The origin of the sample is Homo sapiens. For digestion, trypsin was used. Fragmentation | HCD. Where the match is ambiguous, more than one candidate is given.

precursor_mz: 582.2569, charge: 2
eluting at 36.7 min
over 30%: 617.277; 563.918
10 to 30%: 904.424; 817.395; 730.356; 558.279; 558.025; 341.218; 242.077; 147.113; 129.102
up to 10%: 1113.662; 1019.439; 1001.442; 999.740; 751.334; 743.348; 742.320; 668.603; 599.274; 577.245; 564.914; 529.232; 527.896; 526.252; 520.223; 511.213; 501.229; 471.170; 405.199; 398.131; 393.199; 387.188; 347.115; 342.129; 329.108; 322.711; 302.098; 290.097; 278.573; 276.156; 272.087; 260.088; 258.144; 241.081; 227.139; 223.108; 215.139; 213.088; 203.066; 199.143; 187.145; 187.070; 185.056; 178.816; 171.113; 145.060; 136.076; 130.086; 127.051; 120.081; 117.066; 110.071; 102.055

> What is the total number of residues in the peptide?
Length: 11 residues.

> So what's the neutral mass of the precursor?
With 1.00728 as the proton mass, (m/z − 1.00728) × 2 = 1162.499 Da.

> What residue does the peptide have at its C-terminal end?
K, that is, lysine.

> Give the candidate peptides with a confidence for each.
GSDSSIPDEEK (very high)

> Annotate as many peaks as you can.
* 102.055 = imm(E)
* 117.066 = a2
* 127.051 = b2-H2O
* 129.102 = y1-H2O
* 130.086 = y1-NH3
* 145.060 = b2
* 147.113 = y1
* 185.056 = internal SD-H2O
* 203.066 = internal SD
* 213.088 = internal PD
* 242.077 = b3-H2O
* 258.144 = y2-H2O
* 260.088 = b3
* 272.087 = internal SDS-H2O
* 276.156 = y2
* 290.097 = internal SDS
* 329.108 = b4-H2O
* 342.129 = internal PDE
* 347.115 = b4
* 387.188 = y3-H2O
* 405.199 = y3
* 471.170 = internal PDEE
* 501.229 = y9-H2O++
* 520.223 = y4
* 529.232 = b6-H2O
* 599.274 = y5-H2O
* 617.277 = y5
* 730.356 = y6
* 817.395 = y7
* 904.424 = y8
* 1001.442 = y9-H2O
* 1019.439 = y9

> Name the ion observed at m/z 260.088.
At m/z 260.088 the ion is b3, which denotes the first 3 residues (GSD), charge 1+.

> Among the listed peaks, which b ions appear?
b2, b3 and b4.